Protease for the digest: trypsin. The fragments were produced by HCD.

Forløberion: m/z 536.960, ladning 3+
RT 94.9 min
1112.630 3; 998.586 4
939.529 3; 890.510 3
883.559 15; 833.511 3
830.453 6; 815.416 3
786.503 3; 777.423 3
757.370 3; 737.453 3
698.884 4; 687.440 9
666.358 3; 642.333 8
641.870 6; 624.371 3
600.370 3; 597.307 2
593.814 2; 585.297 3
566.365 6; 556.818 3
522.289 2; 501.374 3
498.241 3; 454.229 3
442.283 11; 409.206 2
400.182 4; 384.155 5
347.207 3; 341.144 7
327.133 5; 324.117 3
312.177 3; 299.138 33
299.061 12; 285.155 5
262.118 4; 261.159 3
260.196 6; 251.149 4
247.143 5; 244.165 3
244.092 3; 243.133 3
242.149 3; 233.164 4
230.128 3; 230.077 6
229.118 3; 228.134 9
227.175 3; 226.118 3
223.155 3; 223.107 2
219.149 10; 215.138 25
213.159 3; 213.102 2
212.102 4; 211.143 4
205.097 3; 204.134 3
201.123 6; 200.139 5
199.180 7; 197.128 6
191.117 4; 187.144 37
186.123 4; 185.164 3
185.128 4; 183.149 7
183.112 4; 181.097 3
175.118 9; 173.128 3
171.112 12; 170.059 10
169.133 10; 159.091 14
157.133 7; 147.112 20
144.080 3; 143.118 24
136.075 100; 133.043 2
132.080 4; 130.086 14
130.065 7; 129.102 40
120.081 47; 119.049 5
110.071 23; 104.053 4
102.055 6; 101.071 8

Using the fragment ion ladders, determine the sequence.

A precursor at m/z 536.960 with charge 3+ means a neutral mass of 1607.858 Da.

The y series is read from the C-terminus and starts from water plus a proton (19.018):
y1 147.112: +128.094 = K
y2 260.196: +113.084 = L/I
y4 501.374: +241.178 = a gap that fits K + L/I (order open)
y(n) 687.440: +186.066 = a gap that fits W, or A + D, or E + G (order open)
y(n) 786.503: +99.063 = V
y(n) 883.559: +97.056 = P
y(n) 998.586: +115.027 = D
y(n) 1112.630: +114.044 = N
Last y ion to whole peptide (MH+): 496.24 = an unassigned stretch

Start at 1.007 (a proton) and follow the b series from the N-terminus:
b2 327.133: +326.126 = tentatively Y + Y
b3 384.155: +57.022 = G

Across the two ladders, b 384.155 to the complement of y 1112.630: 113.09 = L/I

Putting the steps together: <gap 326.126>GLNDPV<gap 186.066><gap 241.178>LK. This is not a full sequence. L = Leu or Ile.

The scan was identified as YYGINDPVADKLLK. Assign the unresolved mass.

YY weighs 326.127, for the gap of 326.126.
AD weighs 186.064, for the gap of 186.066.
KL weighs 241.179, for the gap of 241.178.
Its calculated mass is 1607.856 Da, and the precursor gives 1607.858.

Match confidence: very strong
Peak identities: {"y1": 147.112, "y2": 260.196, "y3 2+": 187.144, "y4": 501.374, "y6": 687.440, "y7": 786.503, "y8": 883.559, "y8 2+": 442.283, "y9": 998.586, "y10": 1112.630, "y10 2+": 556.818, "y12 2+": 641.870, "b2": 327.133, "b3": 384.155, "y1-H2O": 129.102, "y1-NH3": 130.086, "a2": 299.138, "int GIN": 285.155, "int GIND": 400.182, "int PVADKL": 624.371, "immonium Y": 136.075}